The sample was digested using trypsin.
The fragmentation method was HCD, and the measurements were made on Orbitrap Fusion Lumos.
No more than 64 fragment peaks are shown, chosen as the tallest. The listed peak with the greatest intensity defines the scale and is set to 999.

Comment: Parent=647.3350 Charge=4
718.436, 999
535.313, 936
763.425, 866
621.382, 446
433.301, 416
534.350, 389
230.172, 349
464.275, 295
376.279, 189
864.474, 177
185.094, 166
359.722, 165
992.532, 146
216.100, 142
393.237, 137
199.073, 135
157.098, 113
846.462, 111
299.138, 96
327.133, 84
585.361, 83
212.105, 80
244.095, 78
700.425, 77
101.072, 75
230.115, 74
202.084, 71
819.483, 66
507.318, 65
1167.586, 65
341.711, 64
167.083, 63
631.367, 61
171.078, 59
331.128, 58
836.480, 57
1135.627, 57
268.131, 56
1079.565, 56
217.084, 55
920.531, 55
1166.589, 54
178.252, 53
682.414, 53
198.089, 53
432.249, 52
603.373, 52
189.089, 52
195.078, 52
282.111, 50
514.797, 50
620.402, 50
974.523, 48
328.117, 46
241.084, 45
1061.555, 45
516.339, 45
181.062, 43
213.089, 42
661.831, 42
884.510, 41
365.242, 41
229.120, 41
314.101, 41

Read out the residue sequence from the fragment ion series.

A precursor at m/z 647.3350 with charge 4+ means a neutral mass of 2585.311 Da.

y ladder (C-terminus first), start = water + proton (19.018):
y1 376.279: +357.261 = K(+229.16)
y2 433.301: +57.022 = G
y3 534.350: +101.049 = T
y4 621.382: +87.032 = S
y5 718.436: +97.054 = P
y6 819.483: +101.047 = T
y7 920.531: +101.048 = T
y9 1135.627: +215.096 = a gap (could be N + T, or Q + S, in either order)
Mass difference, last y ion to MH+: 1450.69 = a stretch that the mass alone does not identify

b ladder from the N-terminus, baseline proton = 1.007:
b1 393.237: +392.230 = Y with the terminal +229.16
b2 464.275: +71.038 = A
b3 535.313: +71.038 = A
b5 763.425: +228.112 = a gap (could be D + L/I, or E + V, or M + P, in either order)
b6 864.474: +101.049 = T
b7 992.532: +128.058 = Q
b8 1079.565: +87.033 = S

Given the precursor mass, the b ion at 1079.565 and the y ion at 1135.627 break bonds that are 372.13 apart: a stretch that the mass alone does not identify

Result: [+229.1629]-YAA[228.112]TQS[372.13][215.096]TTPSTGK[+229.1629], incomplete where a mass is shown.

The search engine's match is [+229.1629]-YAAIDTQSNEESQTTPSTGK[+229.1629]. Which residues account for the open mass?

Gap 228.112 -> ID (228.111)
Gap 372.13 -> NEE (372.128)
Gap 215.096 -> SQ (215.091)
Calculated mass 2585.286 Da; observed 2585.311 Da.

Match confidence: 0.99
Fragment annotation: {"718.436": "y5", "535.313": "b3", "763.425": "b5", "621.382": "y4", "433.301": "y2", "534.350": "y3", "230.172": "cleaved tag", "464.275": "b2", "376.279": "y1", "864.474": "b6", "185.094": "PS internal", "359.722": "y5²⁺", "992.532": "b7", "216.100": "QS internal", "393.237": "b1", "199.073": "DT-H2O internal", "157.098": "PS-CO internal", "846.462": "b6-H2O", "212.105": "TQ-H2O internal", "244.095": "NE internal", "700.425": "y5-H2O", "101.072": "imm(Q)", "230.115": "TQ internal", "202.084": "SN internal", "819.483": "y6", "507.318": "a3", "167.083": "PS-H2O internal", "171.078": "ST-H2O internal", "331.128": "SNE internal", "836.480": "a6", "1135.627": "y9", "1079.565": "b8", "217.084": "DT internal", "920.531": "y7", "198.089": "QS-H2O internal", "603.373": "y4-H2O", "189.089": "ST internal", "974.523": "b7-H2O", "1061.555": "b8-H2O", "516.339": "y3-H2O", "365.242": "a1", "229.120": "ID internal"}